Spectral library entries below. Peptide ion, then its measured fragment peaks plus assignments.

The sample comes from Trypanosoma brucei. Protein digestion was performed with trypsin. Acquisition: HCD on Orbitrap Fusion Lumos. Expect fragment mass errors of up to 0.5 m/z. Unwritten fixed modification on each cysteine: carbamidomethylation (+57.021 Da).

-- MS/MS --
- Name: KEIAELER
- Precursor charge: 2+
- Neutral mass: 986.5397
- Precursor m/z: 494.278
#MZ	int [%]	Annotation
101.12	11.3	a1
102.17	7.8
110.14	8.5
112.15	6.0
129.13	95.4
130.14	12.3
136.13	7.2
147.09	7.5
157.11	5.6	y1-H2O
158.08	12.7	y1-NH3
173.16	5.5
175.11	38.5	y1
185.16	5.0
187.16	5.3
189.13	5.5
195.19	5.8
197.18	7.7
201.10	8.6
213.19	10.2
215.19	7.8
217.11	6.6
222.33	5.8
230.21	8.4	a2
240.17	28.3	b2-H2O
241.16	16.8
243.12	6.5
258.15	16.0	b2
276.16	8.1
287.21	6.7	y2-NH3
314.21	7.2
330.31	5.0
353.30	7.4	b3-H2O
354.27	5.4
366.07	5.0
371.25	6.9	b3
387.27	7.3
391.28	5.1
393.25	5.3
400.25	8.9	y3-NH3
417.23	17.6	y3
443.28	7.7
450.29	5.4
451.48	5.0
464.87	7.2
473.84	7.4
476.33	12.8
477.26	7.8
485.11	8.2	p-H2O++
486.12	37.7	p-NH3++
546.30	16.1	y4
547.28	5.5	y4 isotope
587.30	5.4
617.41	59.3	y5
618.39	18.5	y5 isotope
643.42	6.7
713.49	6.6	y6-NH3
730.46	100.0	y6
731.44	37.8	y6 isotope
789.48	6.9
841.46	9.1	y7-H2O
842.46	7.6
859.53	85.2	y7
860.51	50.5	y7 isotope
869.53	7.6
Certainty: near certain, 99%

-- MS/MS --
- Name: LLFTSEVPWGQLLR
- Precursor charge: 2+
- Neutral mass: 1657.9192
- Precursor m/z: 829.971
#MZ	int [%]	Annotation
171.07	2.1
175.13	5.2	y1
199.19	18.7	a2
221.09	3.1
227.16	20.6	b2
229.14	2.9
233.20	2.3
249.14	4.4
261.12	2.6
288.21	2.2	y2
300.16	4.6
316.19	3.2
318.20	6.1
329.26	2.7
344.19	2.6
362.20	2.4
369.23	3.2
374.22	3.9	b3
401.25	3.1	y3
413.21	2.2
417.20	3.5
429.26	3.0
431.22	2.7
435.38	4.9	y7++
447.25	3.8
457.28	2.5	b4-H2O
465.26	3.6
485.11	3.0
510.42	2.4
512.38	2.1	y4-NH3
516.31	3.5
526.28	2.6
528.36	2.7
529.37	2.4	y4
530.28	2.1
536.28	2.8
542.23	3.2
544.22	4.2
546.26	2.5
560.29	2.7
562.40	2.2	b5
586.43	6.1	y5
625.35	2.2
643.39	2.1	y11++
659.30	2.9
673.45	3.2	b6-H2O
691.42	2.6	b6
772.46	4.6
811.59	3.2
812.38	2.4
852.54	4.2	y7-NH3
869.57	100.0	y7
870.55	36.4	y7 isotope
871.44	2.2
968.66	21.8	y8
969.62	8.3	y8 isotope
1097.70	16.5	y9
1098.70	7.2	y9 isotope
1184.69	22.5	y10
1185.74	11.7	y10 isotope
1285.76	24.0	y11
1286.78	13.4	y11 isotope
1432.82	16.5	y12
1433.84	10.6	y12 isotope
Certainty: near certain, 99%

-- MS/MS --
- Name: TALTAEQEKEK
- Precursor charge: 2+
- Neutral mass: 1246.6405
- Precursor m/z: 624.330
#MZ	int [%]	Annotation
127.16	19.2
128.18	22.8
129.20	89.3	y1-H2O
130.15	22.7
145.13	76.2	a2
147.15	27.8	y1
167.11	15.6
173.03	100.0	b2
175.13	50.6
187.16	15.1
215.15	16.1
221.16	46.5
225.06	37.6
239.11	17.7
240.17	23.3
258.16	20.7	a3 or y2-H2O
286.18	32.1	b3
295.11	24.7
299.09	16.7
303.22	20.6
369.24	27.9	b4-H2O
387.20	17.8	b4
400.30	27.2
404.37	24.9	y3
417.29	20.3
421.31	17.9
444.23	15.8
470.35	17.2
474.15	15.2
481.99	33.6	y8++
498.34	23.6
518.20	15.8
527.63	19.5
530.38	34.9
533.38	20.0	y4
538.49	30.3	y9++
559.35	21.1	a6
560.48	31.5
561.29	17.3
565.06	21.6
573.96	18.3	y10++
578.05	15.6
586.56	40.4
587.34	15.8
590.22	26.7
591.85	95.9
592.62	70.5
595.02	19.7
595.81	16.5
606.44	93.2
607.27	19.1
615.51	29.5	p-H2O++
616.35	16.7
661.38	18.3	y5
790.46	35.8	y6
816.46	15.1	a8
861.52	72.6	y7
862.43	24.2	y7 isotope
904.40	40.0
962.60	82.2	y8
963.59	49.6	y8 isotope
1074.48	23.6
1075.65	43.2	y9
1076.65	22.4	y9 isotope
Certainty: near certain, 99%